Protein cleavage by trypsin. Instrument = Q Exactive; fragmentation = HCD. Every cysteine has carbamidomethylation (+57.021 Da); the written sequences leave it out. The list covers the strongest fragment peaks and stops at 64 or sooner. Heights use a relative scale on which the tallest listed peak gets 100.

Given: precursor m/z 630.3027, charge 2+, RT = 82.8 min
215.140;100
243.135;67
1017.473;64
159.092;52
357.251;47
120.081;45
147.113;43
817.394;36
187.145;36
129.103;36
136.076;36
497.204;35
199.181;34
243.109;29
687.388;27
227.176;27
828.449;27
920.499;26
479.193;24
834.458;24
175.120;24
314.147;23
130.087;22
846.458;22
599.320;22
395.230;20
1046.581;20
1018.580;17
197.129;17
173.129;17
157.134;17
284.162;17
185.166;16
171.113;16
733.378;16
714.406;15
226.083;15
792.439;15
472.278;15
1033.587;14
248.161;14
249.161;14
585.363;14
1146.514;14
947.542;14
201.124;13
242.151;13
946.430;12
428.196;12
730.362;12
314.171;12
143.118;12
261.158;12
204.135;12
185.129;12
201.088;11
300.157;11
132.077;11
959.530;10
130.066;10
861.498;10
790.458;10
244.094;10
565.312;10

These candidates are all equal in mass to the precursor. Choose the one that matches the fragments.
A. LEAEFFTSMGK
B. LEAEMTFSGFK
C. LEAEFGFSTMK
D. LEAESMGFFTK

LEAESMGFFTK, candidate D. b and y ions that find a matching peak: 8 for A, 7 for B, 7 for C and 11 for D.

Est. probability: 99%
Fragment annotation: 120.081 is immonium F | 129.103 is y1-H2O | 130.087 is y1-NH3 | 147.113 is y1 | 215.140 is a2 | 243.135 is b2 | 248.161 is y2 | 314.171 is b3 | 395.230 is y3 | 599.320 is y5 | 730.362 is y6 | 817.394 is y7 | 946.430 is y8 | 1017.473 is y9 | 1146.514 is y10